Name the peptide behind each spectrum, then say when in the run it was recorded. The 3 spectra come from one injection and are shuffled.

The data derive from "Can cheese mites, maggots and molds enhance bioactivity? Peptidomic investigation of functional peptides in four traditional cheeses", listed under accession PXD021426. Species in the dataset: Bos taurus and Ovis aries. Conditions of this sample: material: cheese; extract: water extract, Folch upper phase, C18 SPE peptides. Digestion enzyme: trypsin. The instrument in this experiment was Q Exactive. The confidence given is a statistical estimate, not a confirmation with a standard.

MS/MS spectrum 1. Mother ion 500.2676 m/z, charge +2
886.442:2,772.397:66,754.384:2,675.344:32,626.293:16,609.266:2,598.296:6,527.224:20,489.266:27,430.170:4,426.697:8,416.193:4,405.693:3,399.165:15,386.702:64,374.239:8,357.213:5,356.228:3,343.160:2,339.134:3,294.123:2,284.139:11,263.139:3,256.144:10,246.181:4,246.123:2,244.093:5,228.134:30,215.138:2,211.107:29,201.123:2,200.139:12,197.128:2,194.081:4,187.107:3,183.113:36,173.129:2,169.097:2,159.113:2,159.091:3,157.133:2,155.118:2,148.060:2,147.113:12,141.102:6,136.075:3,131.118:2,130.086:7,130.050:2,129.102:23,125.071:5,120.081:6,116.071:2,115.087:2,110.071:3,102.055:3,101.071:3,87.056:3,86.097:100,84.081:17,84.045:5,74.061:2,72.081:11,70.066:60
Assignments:
86.097 Imm-L/I
772.397 y6
386.702 y6^2
70.066 Imm-P
675.344 y5
228.134 b2
211.107 b2-NH3
489.266 y4
129.102 y1-H2O
527.224 int. PWDQ
84.081 Imm-K-NH3
626.293 b5
399.165 int. PWD
147.113 y1
200.139 a2
284.139 int. PW
72.081 Imm-V
256.144 int. PW-CO
374.239 y3
130.086 y1-NH3
598.296 a5
84.045 Imm-Q-NH3
357.213 y3-NH3
244.093 int. DQ
430.170 int. WDQ
246.181 y2
101.071 Imm-Q
356.228 y3-H2O
159.091 Imm-W
87.056 Imm-N
754.384 y6-H2O
886.442 y7
609.266 b5-NH3
343.160 int. DQV
Best hit: LNPWDQVK (very strong)
RT: 28.8 min

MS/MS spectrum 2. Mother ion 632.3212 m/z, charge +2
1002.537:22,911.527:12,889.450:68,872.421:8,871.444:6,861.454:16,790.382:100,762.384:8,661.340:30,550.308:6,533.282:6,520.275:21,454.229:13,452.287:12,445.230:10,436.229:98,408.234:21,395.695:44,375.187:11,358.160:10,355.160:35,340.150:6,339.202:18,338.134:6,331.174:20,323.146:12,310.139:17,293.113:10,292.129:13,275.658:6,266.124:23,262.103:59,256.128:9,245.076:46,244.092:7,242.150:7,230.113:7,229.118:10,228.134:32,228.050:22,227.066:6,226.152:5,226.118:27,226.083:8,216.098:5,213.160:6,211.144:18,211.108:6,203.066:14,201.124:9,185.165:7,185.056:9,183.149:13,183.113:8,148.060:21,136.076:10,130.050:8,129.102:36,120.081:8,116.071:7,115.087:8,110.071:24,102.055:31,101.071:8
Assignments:
790.382 b7
436.229 b4
889.450 b8
262.103 y2
245.076 y2-NH3
395.695 b7^2
355.160 int. PQE
228.134 int. LN
102.055 Imm-E
661.340 b6
226.118 int. PQ
110.071 Imm-H
266.124 b2
1002.537 b9
408.234 a4
148.060 y1
331.174 b6^2
211.144 int. LP
339.202 int. LPQ
861.454 a8
454.229 int. PQEV
183.149 int. LP-CO
323.146 b3
375.187 y3
358.160 y3-NH3
445.230 b8^2
229.118 int. EV
201.124 int. EV-CO
872.421 b8-NH3
130.050 y1-H2O
762.384 a7
101.071 Imm-Q
244.092 y2-H2O
185.165 int. VL-CO
211.108 int. EV-H2O
533.282 b5
213.160 int. VL
871.444 b8-H2O
Best hit: HQGLPQEVLNE (very strong)
RT: 28.7 min

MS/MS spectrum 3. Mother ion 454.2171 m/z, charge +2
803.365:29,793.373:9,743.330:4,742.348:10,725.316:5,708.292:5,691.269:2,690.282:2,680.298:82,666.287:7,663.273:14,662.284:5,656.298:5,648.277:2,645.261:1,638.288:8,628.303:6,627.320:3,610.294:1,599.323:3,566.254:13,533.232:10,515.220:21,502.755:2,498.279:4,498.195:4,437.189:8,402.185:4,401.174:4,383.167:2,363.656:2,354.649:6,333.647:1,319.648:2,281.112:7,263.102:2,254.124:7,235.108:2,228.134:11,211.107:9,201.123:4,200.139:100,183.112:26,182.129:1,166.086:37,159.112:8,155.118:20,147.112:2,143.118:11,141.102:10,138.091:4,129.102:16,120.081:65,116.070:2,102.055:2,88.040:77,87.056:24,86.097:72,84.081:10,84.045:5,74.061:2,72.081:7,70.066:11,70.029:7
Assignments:
200.139 a2
680.298 y5
88.040 Imm-D
86.097 Imm-L/I
120.081 Imm-F
166.086 y1
87.056 a1
515.220 int. NRED
663.273 y5-NH3
566.254 y4
228.134 b2
742.348 b6
211.107 b2-NH3
793.373 y6
281.112 y2
662.284 y5-H2O
84.045 Imm-E-H2O
725.316 b6-NH3
498.279 b4
401.174 int. RED
599.323 a5
627.320 b5
263.102 y2-H2O
102.055 Imm-E
383.167 int. RED-H2O
610.294 b5-NH3
Best hit: NLNREDF (very strong)
RT: 23.9 min